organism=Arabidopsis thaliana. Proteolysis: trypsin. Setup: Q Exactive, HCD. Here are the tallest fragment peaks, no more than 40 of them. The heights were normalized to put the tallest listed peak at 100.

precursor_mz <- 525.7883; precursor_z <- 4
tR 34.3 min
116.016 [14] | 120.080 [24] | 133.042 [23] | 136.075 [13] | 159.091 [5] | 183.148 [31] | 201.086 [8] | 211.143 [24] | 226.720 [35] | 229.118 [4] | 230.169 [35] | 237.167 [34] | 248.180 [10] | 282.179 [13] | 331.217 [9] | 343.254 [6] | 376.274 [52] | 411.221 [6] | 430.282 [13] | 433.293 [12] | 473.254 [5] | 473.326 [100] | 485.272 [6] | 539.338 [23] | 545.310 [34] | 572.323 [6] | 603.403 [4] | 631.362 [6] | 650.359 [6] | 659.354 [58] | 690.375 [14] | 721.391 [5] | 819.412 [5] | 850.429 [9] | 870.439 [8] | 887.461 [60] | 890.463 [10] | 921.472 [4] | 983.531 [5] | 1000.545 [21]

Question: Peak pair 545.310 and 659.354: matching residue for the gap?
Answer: Spacing 114.044 -> asparagine (N), residue mass 114.043.

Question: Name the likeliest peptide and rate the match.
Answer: [TMT6plex]-TVDNLDLPLAEGC[Carbamidomethyl]PK[TMT6plex] (confidence 0.99)

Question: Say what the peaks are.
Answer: immonium C(cam) (133.042), internal LP-CO (183.148), internal AE (201.086), internal LP (211.143), internal LD (229.118), tag ion (230.169), y2 2+ (237.167), internal PLA (282.179), b1 (331.217), y1 (376.274), internal PLAE (411.221), b2 (430.282), y2 (473.326), b3 (545.310), a4 (631.362), b4 (659.354), y4 (690.375), y11 2+ (721.391), y5 (819.412), b6-NH3 (870.439), b6 (887.461), y6 (890.463), b7 (1000.545)

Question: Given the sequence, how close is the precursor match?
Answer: m/z (calc) = 525.7907; error = -4.6 ppm.

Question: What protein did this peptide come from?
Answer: Peptide deformylase 1A, chloroplastic/mitochondrial (PDF1A, Q9FV53), residues 251 to 265 (shared; other genes: 2).

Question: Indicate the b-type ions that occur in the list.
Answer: b1, b2, b3, b4, b6 and b7.